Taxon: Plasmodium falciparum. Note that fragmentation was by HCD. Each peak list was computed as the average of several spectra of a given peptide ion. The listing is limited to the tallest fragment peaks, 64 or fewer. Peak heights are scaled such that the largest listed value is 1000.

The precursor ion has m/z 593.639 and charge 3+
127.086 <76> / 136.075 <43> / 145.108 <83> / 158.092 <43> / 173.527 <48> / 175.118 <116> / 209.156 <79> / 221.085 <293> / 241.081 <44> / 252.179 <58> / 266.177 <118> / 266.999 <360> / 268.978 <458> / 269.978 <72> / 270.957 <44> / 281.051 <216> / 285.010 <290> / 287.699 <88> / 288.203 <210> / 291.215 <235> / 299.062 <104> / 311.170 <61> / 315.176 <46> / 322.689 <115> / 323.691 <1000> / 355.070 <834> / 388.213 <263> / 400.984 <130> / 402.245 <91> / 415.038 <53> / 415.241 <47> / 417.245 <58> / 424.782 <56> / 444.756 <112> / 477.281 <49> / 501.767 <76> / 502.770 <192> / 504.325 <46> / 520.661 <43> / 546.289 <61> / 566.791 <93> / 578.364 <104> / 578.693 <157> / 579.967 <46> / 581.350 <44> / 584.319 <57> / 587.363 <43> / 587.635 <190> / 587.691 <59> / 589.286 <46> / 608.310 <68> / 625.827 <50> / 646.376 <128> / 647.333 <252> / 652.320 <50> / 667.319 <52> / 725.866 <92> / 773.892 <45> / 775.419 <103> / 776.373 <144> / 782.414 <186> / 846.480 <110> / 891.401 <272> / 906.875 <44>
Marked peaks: tag ion 145.108 | y1-NH3 158.092 | y1 175.118 | b1(2+) 209.156 | b2(2+) 266.177 | y2 288.203 | b3-NH3(2+) 315.176 | b3(2+) 323.691 | b4(2+) 388.213 | y3 417.245 | b5(2+) 444.756 | y4 546.289 | b7(2+) 566.791 | prec-H2O(3+) 587.635 | b8-H2O(2+) 608.310 | b3 646.376 | y5 647.333 | b4 775.419 | y6 776.373 | y7 891.401
Suggested sequence: (itraq4)-K(itraq4)NDEIDETEEIR, confident
Modified residues: an iTRAQ 4-plex tag on the N-terminus and an iTRAQ 4-plex tag on K1 | Share of listed intensity explained: 39%